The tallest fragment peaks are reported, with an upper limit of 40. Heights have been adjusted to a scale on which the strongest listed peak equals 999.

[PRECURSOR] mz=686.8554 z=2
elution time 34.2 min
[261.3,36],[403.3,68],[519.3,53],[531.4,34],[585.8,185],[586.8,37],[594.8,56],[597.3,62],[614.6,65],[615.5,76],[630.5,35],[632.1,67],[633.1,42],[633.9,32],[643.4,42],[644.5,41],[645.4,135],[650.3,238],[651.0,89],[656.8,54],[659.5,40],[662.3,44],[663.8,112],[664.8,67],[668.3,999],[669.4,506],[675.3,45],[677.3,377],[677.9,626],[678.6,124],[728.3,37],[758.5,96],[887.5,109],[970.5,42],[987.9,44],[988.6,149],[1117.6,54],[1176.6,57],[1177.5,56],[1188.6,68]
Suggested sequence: IAAETELNQSYK[Label:13C(6)], 0.99
Modified residues: a heavy SILAC label on K12 | Monoisotopic mass: 1371.6977 Da | Mass error: -1.1 ppm | Protein match: Importin-8 (Ipo8, Q7TMY7) | Position in protein: 20-31 | Measured neutral mass: 1371.696 Da
Assignments: [(403.3, "y3"), (531.4, "y4"), (585.8, "y10-H2O++"), (594.8, "y10++"), (597.3, "b6-H2O"), (630.5, "y11++"), (645.4, "y5"), (677.9, "prec-H2O++"), (758.5, "y6"), (887.5, "y7"), (988.6, "y8"), (1117.6, "y9"), (1188.6, "y10")]

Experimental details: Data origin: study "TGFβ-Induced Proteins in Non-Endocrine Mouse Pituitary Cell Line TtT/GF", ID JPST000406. Sample organism: Mus musculus. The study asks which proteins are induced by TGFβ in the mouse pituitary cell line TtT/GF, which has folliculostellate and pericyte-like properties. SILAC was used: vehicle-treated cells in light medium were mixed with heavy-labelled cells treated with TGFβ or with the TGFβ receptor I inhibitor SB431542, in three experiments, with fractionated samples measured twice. Digestion was done with trypsin. The mass spectrometer was LTQ Orbitrap. Fragment tolerance: 0.5 m/z.